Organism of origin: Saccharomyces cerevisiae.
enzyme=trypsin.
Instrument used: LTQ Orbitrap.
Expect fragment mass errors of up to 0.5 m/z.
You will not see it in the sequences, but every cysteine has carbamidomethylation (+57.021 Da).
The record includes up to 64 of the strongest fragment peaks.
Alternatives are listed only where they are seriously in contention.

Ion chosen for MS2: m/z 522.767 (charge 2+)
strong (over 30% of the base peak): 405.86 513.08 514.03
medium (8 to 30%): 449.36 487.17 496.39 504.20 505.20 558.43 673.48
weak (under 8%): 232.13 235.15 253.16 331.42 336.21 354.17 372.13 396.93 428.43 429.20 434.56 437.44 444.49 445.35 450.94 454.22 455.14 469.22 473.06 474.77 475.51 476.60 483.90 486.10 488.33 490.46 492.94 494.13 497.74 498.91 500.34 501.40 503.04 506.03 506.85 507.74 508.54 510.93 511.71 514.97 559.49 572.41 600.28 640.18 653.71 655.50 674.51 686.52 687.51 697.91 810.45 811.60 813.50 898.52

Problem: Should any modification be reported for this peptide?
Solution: Nope.

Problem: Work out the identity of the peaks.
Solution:
ion	m/z
b3-H2O	354.17
b3	372.13
y7^2+	405.86
y4	445.35
y8^2+	449.36
b4-H2O	469.22
b4	487.17
b4 iso1	488.33
y5	558.43
y5 iso1	559.49
b5	600.28
y6	673.48
y6 iso1	674.51
y7	810.45
y7 iso1	811.60

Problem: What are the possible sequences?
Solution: FSHDLNVGR
Confidence in the match: high

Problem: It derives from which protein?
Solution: Translation machinery-associated protein 46 (TMA46, Q12000), residues 109 to 117.

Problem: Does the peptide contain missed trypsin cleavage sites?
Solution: No, none.